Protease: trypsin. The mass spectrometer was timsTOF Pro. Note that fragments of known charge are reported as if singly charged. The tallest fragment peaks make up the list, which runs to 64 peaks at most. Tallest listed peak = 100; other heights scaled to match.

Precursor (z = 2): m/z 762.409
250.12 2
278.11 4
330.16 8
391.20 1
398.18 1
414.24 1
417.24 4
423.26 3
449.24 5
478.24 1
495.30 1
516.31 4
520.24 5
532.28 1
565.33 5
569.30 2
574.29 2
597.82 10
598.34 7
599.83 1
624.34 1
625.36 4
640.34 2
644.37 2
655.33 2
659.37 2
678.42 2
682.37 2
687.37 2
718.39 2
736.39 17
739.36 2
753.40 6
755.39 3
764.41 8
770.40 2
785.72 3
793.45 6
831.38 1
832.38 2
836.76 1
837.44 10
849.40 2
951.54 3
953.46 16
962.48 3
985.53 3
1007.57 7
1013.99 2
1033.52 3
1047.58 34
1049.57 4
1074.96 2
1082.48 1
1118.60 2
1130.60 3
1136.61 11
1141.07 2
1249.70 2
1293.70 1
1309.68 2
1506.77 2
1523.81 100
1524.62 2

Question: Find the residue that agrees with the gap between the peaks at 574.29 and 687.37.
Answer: That is a gap of 113.08, so it matches leucine or isoleucine (L/I) (residue mass 113.08).

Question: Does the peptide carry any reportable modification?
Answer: Yes, list hydroxyisobutyrylation on K1.

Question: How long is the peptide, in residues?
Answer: 12 amino acid residues.

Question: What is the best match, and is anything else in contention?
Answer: K[hydroxyisobutyryl]DFPLTGYVELR
P(correct): 90%

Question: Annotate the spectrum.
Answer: 417.24 = y3 +ELR; 516.31 = y4 +V; 736.39 = y6 +GY; 837.44 = y7 +T; 1047.58 = y9 +PL; 597.82 = y10++ +F; 1309.68 = y11 +D; 655.33 = y11++; 330.16 = b2 +K[hydroxyisobutyryl]D; 574.29 = b4 +FP; 687.37 = b5 +L; 718.39 = y6-H2O; 770.40 = b6-H2O; 449.24 = a3; 659.37 = a5; 753.40 = parent-H2O++; 1523.81 = parent; 532.28 = PLTGY internal

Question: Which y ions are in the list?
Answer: y3, y4, y6, y7, y9, y10 and y11.

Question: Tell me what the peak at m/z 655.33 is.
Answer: That's y11++ at m/z 655.33, in other words the last 11 residues (DFPLTGYVELR), charge 2+.

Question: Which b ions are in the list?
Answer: b2, b4 and b5.

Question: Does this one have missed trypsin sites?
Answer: No site was missed.